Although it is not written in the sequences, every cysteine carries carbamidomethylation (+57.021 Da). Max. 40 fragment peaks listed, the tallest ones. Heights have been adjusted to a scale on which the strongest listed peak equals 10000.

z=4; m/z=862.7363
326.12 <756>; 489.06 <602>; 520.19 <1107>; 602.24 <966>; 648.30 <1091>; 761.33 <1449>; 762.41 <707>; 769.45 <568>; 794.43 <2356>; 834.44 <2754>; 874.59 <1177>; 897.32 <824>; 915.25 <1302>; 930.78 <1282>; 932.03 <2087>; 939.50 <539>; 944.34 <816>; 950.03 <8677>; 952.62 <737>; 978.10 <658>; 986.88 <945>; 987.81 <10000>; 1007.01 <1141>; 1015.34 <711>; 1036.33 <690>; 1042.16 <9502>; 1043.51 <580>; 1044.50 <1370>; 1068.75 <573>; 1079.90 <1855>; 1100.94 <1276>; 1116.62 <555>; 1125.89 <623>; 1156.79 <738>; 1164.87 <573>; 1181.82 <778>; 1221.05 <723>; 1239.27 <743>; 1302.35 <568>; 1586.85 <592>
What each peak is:
ion	m/z
y5	520.19
y6	648.30
y7	761.33
y8	874.59
y14	1586.85
y14++	794.43
y24+++	930.78
y25+++	950.03
b3	326.12
b4	489.06
b5	602.24
y7 13C	762.41
Candidate: DPIYLGTMLRLFAEKIPVFQKILLKPSTES - 0.90
Modified residues: none
Monoisotopic mass: 3446.9251 Da
Precursor error: -2.6 ppm
Bonds covered: 9 of 29
Protein's organism: Schizosaccharomyces pombe
Residues whose order the peaks leave open: D1-I3, T7-I16, P17-I22, P26-S30

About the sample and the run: The material is from Schizosaccharomyces pombe OY26. The sample was digested using Asp-N. Acquisition: CID on LTQ Orbitrap Elite. Fragments were measured at unit resolution, so match them within 0.5 m/z.